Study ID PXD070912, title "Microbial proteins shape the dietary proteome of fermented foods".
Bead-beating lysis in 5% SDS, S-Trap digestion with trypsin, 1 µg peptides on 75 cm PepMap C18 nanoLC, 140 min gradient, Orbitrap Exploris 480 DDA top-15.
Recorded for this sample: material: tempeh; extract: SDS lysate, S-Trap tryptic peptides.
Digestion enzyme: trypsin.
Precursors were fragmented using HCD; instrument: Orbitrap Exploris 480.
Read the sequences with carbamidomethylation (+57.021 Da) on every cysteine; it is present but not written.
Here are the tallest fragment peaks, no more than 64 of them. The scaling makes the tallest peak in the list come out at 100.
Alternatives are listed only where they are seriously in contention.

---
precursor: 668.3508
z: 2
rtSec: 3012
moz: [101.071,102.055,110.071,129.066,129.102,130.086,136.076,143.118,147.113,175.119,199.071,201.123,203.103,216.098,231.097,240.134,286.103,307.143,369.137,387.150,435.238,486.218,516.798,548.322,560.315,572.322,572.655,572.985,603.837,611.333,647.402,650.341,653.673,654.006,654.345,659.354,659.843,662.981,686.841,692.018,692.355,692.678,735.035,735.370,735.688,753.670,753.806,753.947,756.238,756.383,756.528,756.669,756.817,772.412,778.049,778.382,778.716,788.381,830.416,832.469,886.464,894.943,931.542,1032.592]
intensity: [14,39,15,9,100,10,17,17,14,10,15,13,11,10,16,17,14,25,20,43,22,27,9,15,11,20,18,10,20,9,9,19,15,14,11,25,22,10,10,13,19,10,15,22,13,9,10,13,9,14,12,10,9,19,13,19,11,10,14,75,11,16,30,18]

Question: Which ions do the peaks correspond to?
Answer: 147.113: y1 +K, 307.143: y2 +C, 435.238: y3 +K, 548.322: y4 +I, 647.402: y5 +V, 832.469: y7 +GQ, 931.542: y8 +V, 1032.592: y9 +T, 516.798: y9++, 560.315: y10++ +S, 603.837: y11++ +S, 788.381: b8, 129.102: y1-H2O, 130.086: y1-NH3, 199.071: b2-H2O, 286.103: b3-H2O, 387.150: b4-H2O, 486.218: b5-H2O, 102.055: a1, 659.354: prec-H2O++, 659.843: prec-NH3++, 101.071: immonium Q

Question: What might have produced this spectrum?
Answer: (ac)-SSSTVGQVIKCK - 99%

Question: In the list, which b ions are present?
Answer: b8.

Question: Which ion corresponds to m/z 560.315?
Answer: The m/z 560.315 peak is y10++, meaning the last 10 residues (STVGQVIKCK), charge 2+.